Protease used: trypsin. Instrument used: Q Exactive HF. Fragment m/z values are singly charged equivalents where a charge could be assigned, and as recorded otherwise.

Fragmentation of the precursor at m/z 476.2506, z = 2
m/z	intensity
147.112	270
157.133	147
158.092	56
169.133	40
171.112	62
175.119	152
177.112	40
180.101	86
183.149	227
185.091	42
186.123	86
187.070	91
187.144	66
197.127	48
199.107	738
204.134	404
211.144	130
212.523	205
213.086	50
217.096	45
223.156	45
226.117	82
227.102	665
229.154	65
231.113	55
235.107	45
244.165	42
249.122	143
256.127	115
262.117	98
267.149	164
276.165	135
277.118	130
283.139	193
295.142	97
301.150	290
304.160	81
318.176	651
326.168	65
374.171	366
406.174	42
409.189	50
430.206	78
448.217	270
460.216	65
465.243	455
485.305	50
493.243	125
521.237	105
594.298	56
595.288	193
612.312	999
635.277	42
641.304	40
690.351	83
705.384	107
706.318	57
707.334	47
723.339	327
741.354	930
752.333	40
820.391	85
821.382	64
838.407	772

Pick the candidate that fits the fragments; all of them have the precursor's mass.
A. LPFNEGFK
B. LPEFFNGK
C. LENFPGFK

Answer B: LPEFFNGK. Matched b and y fragment ions: 5 for A, 8 for B and 2 for C.

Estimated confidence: confident
Peak annotations:
mz,ion
147.112,y1
183.149,a2
186.123,y2-H2O
199.107,internal PE-CO
204.134,y2
211.144,b2
227.102,internal PE
249.122,internal EF-CO
262.117,internal FN
267.149,internal FF-CO
277.118,internal EF
295.142,internal FF
301.150,y3-NH3
318.176,y3
374.171,internal PEF
409.189,internal FFN
448.217,y4-NH3
465.243,y4
521.237,internal PEFF
595.288,y5-NH3
612.312,y5
635.277,internal PEFFN
723.339,y6-H2O
741.354,y6
820.391,y7-H2O
821.382,y7-NH3
838.407,y7